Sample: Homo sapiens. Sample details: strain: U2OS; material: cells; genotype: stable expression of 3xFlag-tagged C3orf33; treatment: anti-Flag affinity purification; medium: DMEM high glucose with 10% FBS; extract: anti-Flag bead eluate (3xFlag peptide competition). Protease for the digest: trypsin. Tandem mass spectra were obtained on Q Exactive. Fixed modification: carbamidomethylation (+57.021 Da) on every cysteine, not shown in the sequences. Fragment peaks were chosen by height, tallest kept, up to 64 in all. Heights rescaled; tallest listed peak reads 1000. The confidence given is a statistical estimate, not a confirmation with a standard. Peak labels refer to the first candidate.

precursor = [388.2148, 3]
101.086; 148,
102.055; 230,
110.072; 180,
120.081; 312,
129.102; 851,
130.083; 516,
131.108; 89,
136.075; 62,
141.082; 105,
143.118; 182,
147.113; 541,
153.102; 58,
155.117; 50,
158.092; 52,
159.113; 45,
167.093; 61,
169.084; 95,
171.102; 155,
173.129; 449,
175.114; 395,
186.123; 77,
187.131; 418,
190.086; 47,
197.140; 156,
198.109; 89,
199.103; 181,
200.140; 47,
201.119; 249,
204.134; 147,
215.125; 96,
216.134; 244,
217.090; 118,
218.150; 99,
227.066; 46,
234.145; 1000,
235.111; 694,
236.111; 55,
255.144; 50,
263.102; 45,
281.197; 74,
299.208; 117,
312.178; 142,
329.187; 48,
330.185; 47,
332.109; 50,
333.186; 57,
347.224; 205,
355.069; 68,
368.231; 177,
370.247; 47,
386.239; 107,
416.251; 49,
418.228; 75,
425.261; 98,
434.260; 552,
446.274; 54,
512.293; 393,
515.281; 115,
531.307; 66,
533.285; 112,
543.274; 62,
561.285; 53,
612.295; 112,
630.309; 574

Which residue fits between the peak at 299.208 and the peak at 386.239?
Between the peaks lies a gap of 87.031, matching serine (S), for which the residue mass is 87.032.

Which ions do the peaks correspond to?
147.113 -> y1 +K | 234.145 -> y2 +S | 434.260 -> y4 +SI | 186.123 -> b2 +KG | 299.208 -> b3 +L | 386.239 -> b4 +S | 515.281 -> b5 +E | 630.309 -> b6 +D | 129.102 -> y1-18 | 216.134 -> y2-18 | 416.251 -> y4-18 | 281.197 -> b3-18 | 368.231 -> b4-18 | 612.295 -> b6-18 | 332.109 -> int. SED | 102.055 -> imm(E)

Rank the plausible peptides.
1. KGLSEDVSISK, probability 99%

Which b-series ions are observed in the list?
b2, b3, b4, b5 and b6.

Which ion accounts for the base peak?
Peak at m/z 234.145, assigned y2: the last 2 residues (SK), charge 1+.